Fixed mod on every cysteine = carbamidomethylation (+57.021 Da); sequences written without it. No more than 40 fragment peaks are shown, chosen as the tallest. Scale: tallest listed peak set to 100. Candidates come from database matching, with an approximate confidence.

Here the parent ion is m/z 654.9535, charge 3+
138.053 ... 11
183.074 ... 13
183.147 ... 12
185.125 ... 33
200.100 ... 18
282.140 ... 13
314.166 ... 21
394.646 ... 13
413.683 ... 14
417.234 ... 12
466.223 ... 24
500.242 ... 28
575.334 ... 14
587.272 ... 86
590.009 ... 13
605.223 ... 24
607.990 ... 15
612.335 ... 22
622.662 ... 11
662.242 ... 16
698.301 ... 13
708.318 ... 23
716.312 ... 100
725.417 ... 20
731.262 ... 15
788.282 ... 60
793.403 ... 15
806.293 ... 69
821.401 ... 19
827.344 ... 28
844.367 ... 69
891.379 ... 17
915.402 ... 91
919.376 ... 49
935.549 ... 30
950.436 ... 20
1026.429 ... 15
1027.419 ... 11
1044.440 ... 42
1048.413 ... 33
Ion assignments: y1 at 185.125, AQ internal at 200.100, b2 at 282.140, y2 at 314.166, b8-H2O 2+ at 394.646, y6-H2O 2+ at 413.683, y3 at 500.242, y4 at 587.272, b5 at 605.223, b6 at 662.242, y5-H2O at 698.301, b8-H3PO4 at 708.318, y5 at 716.312, b7-H2O at 731.262, b8-H2O at 788.282, b8 at 806.293, b9-H3PO4 at 821.401, y6-NH3 at 827.344, y6 at 844.367, a9 at 891.379, y7 at 915.402, b9 at 919.376, b10-H3PO4 at 950.436, y8-H2O at 1026.429, y8-NH3 at 1027.419, y8 at 1044.440, b10 at 1048.413
Peptide call: R[+10.0083]DS[+79.9663]GVGSGLEAQESWER[+10.0083]
Conf.: high
Modifications: a heavy SILAC label on R1, phosphorylation on S3 and a heavy SILAC label on R17; Molecular formula: C64[13C]12H120N17[15N]8O33P; Calculated mass: 1961.8383 Da; Intensity explained: 82%; Bonds covered: 12 of 16; From protein: Sterol regulatory element-binding protein cleavage-activating protein (SCAP, Q12770); Position in protein: 820-836; Protein's organism: Homo sapiens

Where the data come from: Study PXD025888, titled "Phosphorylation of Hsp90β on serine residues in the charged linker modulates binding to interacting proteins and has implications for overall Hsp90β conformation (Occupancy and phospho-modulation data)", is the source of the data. Origin (species): Homo sapiens. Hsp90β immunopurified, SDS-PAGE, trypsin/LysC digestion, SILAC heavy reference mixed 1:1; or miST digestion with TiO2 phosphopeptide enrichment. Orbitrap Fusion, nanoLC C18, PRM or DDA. Instrument used: Orbitrap Fusion.